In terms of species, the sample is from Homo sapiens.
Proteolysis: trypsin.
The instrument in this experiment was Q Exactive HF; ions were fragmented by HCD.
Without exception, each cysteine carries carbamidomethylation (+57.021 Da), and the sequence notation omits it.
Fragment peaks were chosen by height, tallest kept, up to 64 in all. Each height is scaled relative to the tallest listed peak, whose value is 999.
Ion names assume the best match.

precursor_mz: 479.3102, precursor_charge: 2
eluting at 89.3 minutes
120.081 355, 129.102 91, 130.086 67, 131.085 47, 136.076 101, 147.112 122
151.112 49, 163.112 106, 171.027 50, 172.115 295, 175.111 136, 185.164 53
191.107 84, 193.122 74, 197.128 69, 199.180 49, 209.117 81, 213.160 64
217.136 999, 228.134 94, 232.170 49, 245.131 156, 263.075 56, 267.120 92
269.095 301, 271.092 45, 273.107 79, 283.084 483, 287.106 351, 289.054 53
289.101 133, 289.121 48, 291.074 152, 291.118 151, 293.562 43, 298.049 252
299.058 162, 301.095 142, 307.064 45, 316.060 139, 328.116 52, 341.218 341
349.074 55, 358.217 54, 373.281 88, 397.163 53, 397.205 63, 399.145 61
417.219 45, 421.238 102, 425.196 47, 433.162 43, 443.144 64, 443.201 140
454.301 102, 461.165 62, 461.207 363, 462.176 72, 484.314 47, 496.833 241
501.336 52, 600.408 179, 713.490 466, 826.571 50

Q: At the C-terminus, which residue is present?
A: K = lysine.

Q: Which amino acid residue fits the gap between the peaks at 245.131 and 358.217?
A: Taking the difference yields 113.086, in agreement with leucine or isoleucine (L/I), residue mass 113.084.

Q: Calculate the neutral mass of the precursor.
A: First m/z − 1.00728, then × 2: 956.606 Da.

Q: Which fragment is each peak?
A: y1-H2O = 129.10; y1-NH3 = 130.09; y1 = 147.11; a2 = 217.14; b2 = 245.13; int. LVQ = 341.22; b3 = 358.22; y3 = 373.28; int. ILVQ = 454.30; y4-NH3 = 484.31; y4 = 501.34; y5 = 600.41; y6 = 713.49; y7 = 826.57

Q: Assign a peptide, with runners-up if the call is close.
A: {"MILVQILK": "99%"}